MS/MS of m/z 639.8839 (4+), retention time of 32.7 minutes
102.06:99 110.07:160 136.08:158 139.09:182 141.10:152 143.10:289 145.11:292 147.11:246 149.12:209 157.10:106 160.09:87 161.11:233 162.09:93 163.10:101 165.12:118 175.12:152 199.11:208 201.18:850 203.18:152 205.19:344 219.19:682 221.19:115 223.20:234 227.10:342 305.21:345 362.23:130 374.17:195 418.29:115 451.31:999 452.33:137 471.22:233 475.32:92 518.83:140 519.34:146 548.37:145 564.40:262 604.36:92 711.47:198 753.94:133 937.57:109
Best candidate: [+304.2054]-GIEK[+304.2054]PPFELPEFIK[+304.2054]
Probability: 0.99
Matched intensity: 35%; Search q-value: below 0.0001; From protein: Splicing factor 3b, subunit 2 (A0A3Q1GWK7); Location: 513-526; Protein's organism: Acanthochromis polyacanthus
Ion assignments: 102.06 = E immonium | 305.21 = intact tag | 362.23 = b1+ | 374.17 = int. PFE | 451.31 = y1+ | 471.22 = int. PPFE | 475.32 = b2+ | 518.83 = b4++ | 519.34 = b4++ isotope | 564.40 = y2+ | 604.36 = b3+ | 711.47 = y3+ | 753.94 = b8++ | 937.57 = y5+

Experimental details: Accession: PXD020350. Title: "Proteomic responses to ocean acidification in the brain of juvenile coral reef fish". Organism: Acanthochromis polyacanthus. Sample conditions: material: whole brain; time: juvenile, 5 weeks old; extract: protein, tryptic peptides, SCX fractionated; mixed channels: control and elevated CO2 (short-term, long-term, inter-generational) for sensitive and tolerant parental phenotypes. Digestion enzyme: trypsin. Source instrument: Q Exactive HF.